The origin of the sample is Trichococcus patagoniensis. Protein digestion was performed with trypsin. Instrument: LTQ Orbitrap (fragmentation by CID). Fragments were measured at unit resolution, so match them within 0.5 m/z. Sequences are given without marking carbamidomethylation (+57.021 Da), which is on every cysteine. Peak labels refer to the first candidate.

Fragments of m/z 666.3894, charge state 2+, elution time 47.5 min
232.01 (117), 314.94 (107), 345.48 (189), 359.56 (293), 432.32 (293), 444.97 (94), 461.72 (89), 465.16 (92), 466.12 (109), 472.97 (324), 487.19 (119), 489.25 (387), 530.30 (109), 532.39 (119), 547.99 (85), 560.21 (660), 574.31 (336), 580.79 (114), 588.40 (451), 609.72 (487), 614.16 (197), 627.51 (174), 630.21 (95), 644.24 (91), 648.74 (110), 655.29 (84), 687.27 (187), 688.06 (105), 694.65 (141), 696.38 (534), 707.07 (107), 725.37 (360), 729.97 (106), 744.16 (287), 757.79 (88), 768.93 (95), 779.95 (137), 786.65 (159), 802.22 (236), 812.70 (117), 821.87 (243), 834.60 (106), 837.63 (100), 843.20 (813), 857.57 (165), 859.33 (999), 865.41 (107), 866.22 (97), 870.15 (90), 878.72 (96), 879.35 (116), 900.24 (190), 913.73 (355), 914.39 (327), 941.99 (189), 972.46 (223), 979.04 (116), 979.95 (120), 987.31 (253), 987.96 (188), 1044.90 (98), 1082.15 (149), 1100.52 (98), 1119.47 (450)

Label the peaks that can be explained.
ion	m/z
y2	232.01
y4	432.32
y5	489.25
y6	588.40
y7	687.27
y8	802.22
y9	859.33
y10	972.46
y11	1119.47
y11^2	560.21
b4	472.97
b5	530.30
b7	744.16
b8	843.20
b9	900.24
b10	987.31
b11	1100.52

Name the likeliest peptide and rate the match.
VLFIGDVVGSIGR [firm, 99%]

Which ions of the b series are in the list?
b4, b5, b7, b8, b9, b10 and b11.

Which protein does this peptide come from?
Metallophosphoesterase (C8U37_10740, A0A2T5ILI5), residues 3 to 15.